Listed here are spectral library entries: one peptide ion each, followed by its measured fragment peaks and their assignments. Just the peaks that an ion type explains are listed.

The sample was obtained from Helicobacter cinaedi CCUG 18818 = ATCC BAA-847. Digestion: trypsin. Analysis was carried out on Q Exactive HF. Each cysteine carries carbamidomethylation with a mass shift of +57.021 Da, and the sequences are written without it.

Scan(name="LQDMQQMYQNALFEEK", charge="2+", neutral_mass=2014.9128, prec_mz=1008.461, peaks={101.071: (169, "immonium Q"), 129.102: (439, "y_1-H2O"), 130.086: (145, "y_1-NH3"), 147.114: (320, "y_1"), 225.123: (190, "b_2-NH3"), 242.150: (503, "b_2"), 258.145: (140, "y_2-H2O"), 276.155: (221, "y_2"), 357.177: (999, "b_3"), 375.134: (218, "int QDM"), 387.188: (319, "y_3-H2O"), 388.166: (188, "y_3-NH3"), 405.199: (167, "y_3"), 406.162: (151, "int FEE"), 488.220: (152, "b_4"), 503.192: (151, "int QDMQ"), 552.267: (664, "y_4"), 665.354: (349, "y_5"), 736.389: (376, "y_6"), 850.427: (331, "y_7"), 961.459: (223, "y_8-NH3"), 978.474: (220, "y_8"), 1141.544: (543, "y_9"), 1272.579: (409, "y_10"), 1383.615: (216, "y_11-NH3"), 1400.640: (179, "y_11"), 1774.776: (163, "y_14")})
Chance of being right: 0.99

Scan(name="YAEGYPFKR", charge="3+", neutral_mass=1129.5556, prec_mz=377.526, peaks={102.055: (38, "immonium E"), 120.081: (732, "immonium F"), 136.076: (999, "immonium Y"), 159.077: (80, "int EG-CO"), 169.061: (23, "int EG-H2O"), 173.092: (100, "int AE-CO"), 175.119: (107, "y_1"), 187.071: (51, "int EG"), 201.086: (90, "int AE"), 207.113: (117, "a_2"), 217.134: (43, "y_3-NH3^2"), 235.108: (39, "b_2"), 258.108: (97, "int AEG"), 274.171: (169, "y_4^2"), 303.212: (46, "y_2"), 439.730: (74, "y_7-H2O^2"), 450.282: (104, "y_3"), 530.310: (44, "y_4-NH3"), 547.335: (531, "y_4"), 710.396: (35, "y_5"), 767.417: (214, "y_6")})
Chance of being right: 0.99